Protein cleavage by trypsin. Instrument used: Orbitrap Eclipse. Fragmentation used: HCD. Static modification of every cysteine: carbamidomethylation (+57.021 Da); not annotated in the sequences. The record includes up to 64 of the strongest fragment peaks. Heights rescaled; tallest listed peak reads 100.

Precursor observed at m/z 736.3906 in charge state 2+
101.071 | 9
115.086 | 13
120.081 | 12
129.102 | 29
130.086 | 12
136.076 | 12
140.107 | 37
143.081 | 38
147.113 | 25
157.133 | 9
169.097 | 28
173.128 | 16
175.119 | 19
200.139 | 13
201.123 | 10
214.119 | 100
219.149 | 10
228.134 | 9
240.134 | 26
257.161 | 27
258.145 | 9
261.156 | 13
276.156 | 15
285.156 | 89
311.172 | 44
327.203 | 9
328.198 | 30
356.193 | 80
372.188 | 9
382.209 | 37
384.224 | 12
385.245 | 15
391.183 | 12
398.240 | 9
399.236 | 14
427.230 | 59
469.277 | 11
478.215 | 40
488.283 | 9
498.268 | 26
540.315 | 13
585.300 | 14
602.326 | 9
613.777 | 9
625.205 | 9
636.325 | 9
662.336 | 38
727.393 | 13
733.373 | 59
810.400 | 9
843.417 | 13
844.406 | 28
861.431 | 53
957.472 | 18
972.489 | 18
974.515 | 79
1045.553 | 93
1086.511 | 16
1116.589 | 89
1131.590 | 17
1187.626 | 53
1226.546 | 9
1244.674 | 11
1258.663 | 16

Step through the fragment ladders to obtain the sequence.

Precursor (2+) at m/z 736.3906: neutral mass 1470.767 Da.

From a start of water plus a proton (19.018), the y ions read from the C-terminal end:
y1 147.113: +128.095 = K
y2 276.156: +129.043 = E
y3 391.183: +115.027 = D
y4 478.215: +87.032 = S
y? 662.336: +184.121 = possibly A + L/I
y? 733.373: +71.037 = A
y? 861.431: +128.058 = Q
y? 974.515: +113.084 = L/I
y? 1045.553: +71.038 = A
y? 1116.589: +71.036 = A
y? 1187.626: +71.037 = A
y? 1258.663: +71.037 = A
Beyond the last y ion, up to the whole peptide (MH+): 213.11 = possibly G + R, or N + V

Reading the b ions from the N-terminus, with a proton (1.007) as the start:
b2 143.081: +142.074 = a gap consistent with A + A
b3 214.119: +71.038 = A
b4 285.156: +71.037 = A
b5 356.193: +71.037 = A
b6 427.230: +71.037 = A
b7 498.268: +71.038 = A

Reading, N- to C-terminus: [gap 142.074]AAAAALQA[gap 184.121]SDEK (unresolved stretches are given as masses). Leu and Ile weigh the same, so both are written L.

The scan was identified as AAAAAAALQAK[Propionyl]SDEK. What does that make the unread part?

The gap of 142.074 is AA, calculated 142.074.
The gap of 184.121 is K[Propionyl], calculated 184.121.
The peptide's calculated mass is 1470.768 Da.

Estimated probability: 0.90
Peaks accounted for: 101.071 (imm(Q)), 115.086 (a2), 129.102 (y1-H2O), 130.086 (y1-NH3), 143.081 (b2), 147.113 (y1), 214.119 (b3), 257.161 (a4), 258.145 (y2-H2O), 276.156 (y2), 285.156 (b4), 327.203 (internal AAAL), 328.198 (a5), 356.193 (b5), 384.224 (internal QAK[Propionyl]), 391.183 (y3), 399.236 (a6), 427.230 (b6), 478.215 (y4), 498.268 (b7), 662.336 (y5), 733.373 (y6), 843.417 (y7-H2O), 844.406 (y7-NH3), 861.431 (y7), 974.515 (y8), 1045.553 (y9), 1116.589 (y10), 1187.626 (y11), 1258.663 (y12)